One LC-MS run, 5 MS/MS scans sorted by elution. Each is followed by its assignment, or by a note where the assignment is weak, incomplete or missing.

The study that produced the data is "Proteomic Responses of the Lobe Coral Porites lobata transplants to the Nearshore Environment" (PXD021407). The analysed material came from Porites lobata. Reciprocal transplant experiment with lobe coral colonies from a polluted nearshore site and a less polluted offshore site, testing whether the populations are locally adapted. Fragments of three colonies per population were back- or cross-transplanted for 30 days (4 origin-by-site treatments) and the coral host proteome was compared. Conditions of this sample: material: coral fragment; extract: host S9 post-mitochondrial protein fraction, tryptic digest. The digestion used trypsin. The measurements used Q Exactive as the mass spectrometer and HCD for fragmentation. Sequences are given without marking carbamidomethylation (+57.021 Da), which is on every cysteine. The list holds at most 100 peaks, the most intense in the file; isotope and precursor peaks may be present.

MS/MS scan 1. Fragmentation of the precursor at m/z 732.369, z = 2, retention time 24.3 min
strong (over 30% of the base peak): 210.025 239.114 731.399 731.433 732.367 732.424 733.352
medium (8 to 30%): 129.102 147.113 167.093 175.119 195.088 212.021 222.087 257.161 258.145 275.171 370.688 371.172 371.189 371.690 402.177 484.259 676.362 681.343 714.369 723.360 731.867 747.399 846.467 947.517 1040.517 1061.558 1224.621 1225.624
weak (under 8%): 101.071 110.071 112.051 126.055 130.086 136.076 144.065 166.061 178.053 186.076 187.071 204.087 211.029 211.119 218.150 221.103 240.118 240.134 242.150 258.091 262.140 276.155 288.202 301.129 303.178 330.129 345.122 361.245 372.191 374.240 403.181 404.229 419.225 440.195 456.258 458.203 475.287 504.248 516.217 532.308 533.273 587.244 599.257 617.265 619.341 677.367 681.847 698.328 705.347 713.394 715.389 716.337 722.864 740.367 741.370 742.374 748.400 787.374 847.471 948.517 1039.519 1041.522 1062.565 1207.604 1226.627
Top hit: THYNTVAGSGTVQK isolated at M+1
Estimated confidence: very strong
Peak assignments:
ion	m/z
Imm-Q	101.071
Imm-H	110.071
y1-H2O	129.102
y1-NH3	130.086
Imm-Y	136.076
y1	147.113
a2	211.119
b2-H2O	221.103
b2	239.114
b2 isotope	240.118
y2-H2O	257.161
y2-NH3	258.145
y2	275.171
int. HY	301.129
y3	374.240
b3	402.177
b3 isotope	403.181
y4	475.287
b4	516.217
y5	532.308
b5-H2O	599.257
b5	617.265
y6	619.341
y7	676.362
y7 isotope	677.367
y13 2+	681.343
y13 2+ isotope	681.847
b6-H2O	698.328
b6	716.337
precursor-H2O 2+	722.864
precursor-NH3 2+	723.360
precursor 2+	731.867
precursor 2+ isotope	732.367
y8	747.399
y8 isotope	748.400
b7	787.374
y9	846.467
y9 isotope	847.471
y10	947.517
y10 isotope	948.517
y11	1061.558
y11 isotope	1062.565
y12-NH3	1207.604
y12	1224.621
y12 isotope	1225.624
y12 2nd isotope	1226.627

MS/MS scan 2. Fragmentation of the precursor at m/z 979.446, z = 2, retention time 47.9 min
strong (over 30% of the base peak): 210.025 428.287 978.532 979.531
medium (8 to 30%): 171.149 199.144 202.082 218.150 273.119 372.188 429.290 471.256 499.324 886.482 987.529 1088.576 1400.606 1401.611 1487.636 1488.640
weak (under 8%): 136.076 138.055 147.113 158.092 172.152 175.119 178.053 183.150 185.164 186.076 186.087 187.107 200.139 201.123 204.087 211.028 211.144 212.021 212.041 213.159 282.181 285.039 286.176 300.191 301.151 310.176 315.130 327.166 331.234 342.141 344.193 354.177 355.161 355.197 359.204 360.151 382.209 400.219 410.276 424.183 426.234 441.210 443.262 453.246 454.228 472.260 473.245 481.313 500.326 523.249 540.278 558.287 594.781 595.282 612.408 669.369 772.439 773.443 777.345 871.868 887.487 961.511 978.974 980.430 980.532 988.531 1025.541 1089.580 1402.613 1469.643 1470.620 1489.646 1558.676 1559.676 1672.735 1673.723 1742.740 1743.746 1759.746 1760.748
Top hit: STYSGGTDYGGLEPVNPSR isolated at M+1
Estimated confidence: weak
Peak assignments:
ion	m/z
Imm-Y	136.076
y1-NH3	158.092
y1	175.119
y3	359.204
y4	473.245
y6	669.369
y10	1025.541

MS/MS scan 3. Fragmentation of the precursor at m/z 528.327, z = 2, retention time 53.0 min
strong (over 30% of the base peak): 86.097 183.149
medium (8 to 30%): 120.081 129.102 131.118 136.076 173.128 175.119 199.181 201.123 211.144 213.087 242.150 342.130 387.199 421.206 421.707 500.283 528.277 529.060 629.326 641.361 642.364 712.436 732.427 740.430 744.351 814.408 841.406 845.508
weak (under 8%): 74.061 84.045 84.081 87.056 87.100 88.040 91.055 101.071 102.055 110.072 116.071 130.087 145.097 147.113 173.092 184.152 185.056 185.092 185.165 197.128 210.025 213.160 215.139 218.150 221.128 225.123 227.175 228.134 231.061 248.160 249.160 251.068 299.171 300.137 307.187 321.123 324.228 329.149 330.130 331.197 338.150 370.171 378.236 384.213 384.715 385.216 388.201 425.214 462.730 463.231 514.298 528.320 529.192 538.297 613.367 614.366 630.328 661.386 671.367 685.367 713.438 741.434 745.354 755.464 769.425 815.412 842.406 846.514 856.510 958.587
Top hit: PILALNSVTK
Estimated confidence: moderate
Peak assignments:
ion	m/z
Imm-T	74.061
Imm-K-NH3	84.081
Imm-L/I	86.097
Imm-N	87.056
Imm-L/I isotope	87.100
y1-H2O	129.102
y1-NH3	130.087
y1	147.113
a2	183.149
a2 isotope	184.152
b2	211.144
y2	248.160
int. ALN	299.171
b3	324.228
y6 2+	331.197
y6	661.386
y7	732.427
y8	845.508
y8 isotope	846.514
y9	958.587

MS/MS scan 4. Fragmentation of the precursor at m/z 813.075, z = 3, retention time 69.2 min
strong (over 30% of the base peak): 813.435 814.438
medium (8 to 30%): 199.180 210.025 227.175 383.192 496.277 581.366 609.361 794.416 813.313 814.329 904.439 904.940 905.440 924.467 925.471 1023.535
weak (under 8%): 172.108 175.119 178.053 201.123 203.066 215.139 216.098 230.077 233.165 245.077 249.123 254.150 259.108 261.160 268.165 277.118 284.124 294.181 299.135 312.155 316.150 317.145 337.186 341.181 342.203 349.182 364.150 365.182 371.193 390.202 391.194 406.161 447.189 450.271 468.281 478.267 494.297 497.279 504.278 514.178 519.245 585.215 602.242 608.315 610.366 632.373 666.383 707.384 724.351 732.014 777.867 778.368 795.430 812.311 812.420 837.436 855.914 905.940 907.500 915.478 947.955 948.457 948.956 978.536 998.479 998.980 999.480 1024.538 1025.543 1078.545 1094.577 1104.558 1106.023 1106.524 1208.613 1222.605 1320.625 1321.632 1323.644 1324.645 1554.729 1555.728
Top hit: LLSQTSPGVSFTDEEVDKLTDR
Estimated confidence: very strong
Peak assignments:
ion	m/z
y1	175.119
a2	199.180
b2	227.175
int. PGV	254.150
int. SQT-H2O	299.135
int. SQT	317.145
int. SPGV	341.181
int. FTD	364.150
y3	391.194
y4	504.278
y5	632.373
y13 2+	777.867
y13 2+ isotope	778.368
y15 2+	855.914
y16 2+	904.439
y16 2+ isotope	904.940
y16 2+ 2nd isotope	905.440
y16 2+ 3rd isotope	905.940
y17 2+	947.955
y17 2+ isotope	948.457
y17 2+ 2nd isotope	948.956
y18 2+	998.479
y18 2+ isotope	998.980
y18 2+ 2nd isotope	999.480
y9	1104.558
y20 2+	1106.023
y20 2+ isotope	1106.524
y11	1320.625
y11 isotope	1321.632
y13	1554.729
y13 isotope	1555.728

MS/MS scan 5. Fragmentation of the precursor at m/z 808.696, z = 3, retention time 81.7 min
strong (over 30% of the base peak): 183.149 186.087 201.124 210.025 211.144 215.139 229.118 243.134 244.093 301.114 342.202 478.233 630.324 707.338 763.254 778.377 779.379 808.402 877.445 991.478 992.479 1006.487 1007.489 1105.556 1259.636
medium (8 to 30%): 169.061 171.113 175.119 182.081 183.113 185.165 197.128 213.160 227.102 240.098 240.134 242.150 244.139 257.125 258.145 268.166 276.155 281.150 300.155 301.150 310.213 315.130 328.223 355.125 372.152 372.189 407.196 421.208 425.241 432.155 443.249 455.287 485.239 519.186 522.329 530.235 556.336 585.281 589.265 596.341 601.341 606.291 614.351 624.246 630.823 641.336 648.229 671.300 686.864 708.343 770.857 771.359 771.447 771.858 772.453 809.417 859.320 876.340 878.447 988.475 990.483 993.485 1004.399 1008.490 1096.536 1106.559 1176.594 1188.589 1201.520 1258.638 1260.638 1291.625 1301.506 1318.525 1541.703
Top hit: NADMSEDIQQDAVEVATQAMEK isolated at M+1
Estimated confidence: very strong
Peak assignments:
ion	m/z
b2-NH3	169.061
b2	186.087
y2-H2O	258.145
y2	276.155
int. AVE	300.155
b3	301.114
int. ATQ	301.150
int. QDA	315.130
int. QQD	372.152
int. ATQA	372.189
y3	407.196
b4	432.155
y4	478.233
int. DIQQ	485.239
b5	519.186
y5-NH3	589.265
y5	606.291
b6	648.229
y6	707.338
y6 isotope	708.343
b7	763.254
y7	778.377
y7 isotope	779.379
b8-NH3	859.320
b8	876.340
y8	877.445
y8 isotope	878.447
y9-H2O	988.475
b9	1004.399
y9	1006.487
y9 isotope	1007.489
y9 2nd isotope	1008.490
y10	1105.556
y10 isotope	1106.559
y11	1176.594
y12	1291.625
b12-NH3	1301.506
b12	1318.525